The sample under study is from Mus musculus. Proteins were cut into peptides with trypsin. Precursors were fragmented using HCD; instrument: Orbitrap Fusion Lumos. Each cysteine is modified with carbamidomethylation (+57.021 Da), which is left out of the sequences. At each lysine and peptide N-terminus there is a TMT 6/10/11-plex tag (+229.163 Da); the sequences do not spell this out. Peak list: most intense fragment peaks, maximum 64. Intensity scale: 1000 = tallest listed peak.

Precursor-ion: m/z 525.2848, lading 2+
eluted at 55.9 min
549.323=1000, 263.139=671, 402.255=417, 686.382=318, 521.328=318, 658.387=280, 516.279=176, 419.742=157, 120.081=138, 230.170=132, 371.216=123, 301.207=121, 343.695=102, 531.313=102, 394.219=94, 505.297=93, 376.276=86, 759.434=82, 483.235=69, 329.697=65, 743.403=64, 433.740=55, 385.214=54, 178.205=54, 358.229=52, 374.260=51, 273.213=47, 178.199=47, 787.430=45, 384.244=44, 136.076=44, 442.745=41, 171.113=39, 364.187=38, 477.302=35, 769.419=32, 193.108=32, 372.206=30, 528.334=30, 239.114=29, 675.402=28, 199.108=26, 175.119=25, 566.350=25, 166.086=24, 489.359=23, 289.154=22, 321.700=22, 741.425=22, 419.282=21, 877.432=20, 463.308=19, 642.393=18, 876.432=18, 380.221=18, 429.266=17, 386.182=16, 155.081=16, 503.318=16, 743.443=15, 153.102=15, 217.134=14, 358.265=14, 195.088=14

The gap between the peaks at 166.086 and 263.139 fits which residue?
The match is proline (P): gap 97.053, residue mass 97.053.

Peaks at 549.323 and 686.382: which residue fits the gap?
That is a gap of 137.059, so it matches histidine (H) (residue mass 137.059).

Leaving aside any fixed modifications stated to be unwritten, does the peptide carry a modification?
None.

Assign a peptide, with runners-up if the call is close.
- ATFHTPF 98%

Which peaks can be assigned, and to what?
- b3, 549.323
- y2, 263.139
- b2, 402.255
- b4, 686.382
- a3, 521.328
- a4, 658.387
- prec-H2O++, 516.279
- immonium F, 120.081
- whole tag, 230.170
- b1, 301.207
- b4++, 343.695
- b3-H2O, 531.313
- b5++, 394.219
- a5, 759.434
- y4-H2O, 483.235
- b6-H2O++, 433.740
- b5-H2O++, 385.214
- a2, 374.260
- a1, 273.213
- b5, 787.430
- b2-H2O, 384.244
- b6++, 442.745
- int(TP-CO), 171.113
- y3, 364.187
- b5-H2O, 769.419
- int(HT), 239.114
- int(TP), 199.108
- y1, 166.086
- int(TFH), 386.182

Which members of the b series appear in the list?
b1, b2, b3, b4, b5 and b6.

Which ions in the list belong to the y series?
y1, y2 and y3.

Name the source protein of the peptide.
Enoyl-CoA delta isomerase 3, peroxisomal (Eci3, Q78JN3), residues 187 to 193 (other genes whose proteins hold it: 1).

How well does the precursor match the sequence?
The calculated value is m/z 525.2845, and the resulting error is +0.5 ppm.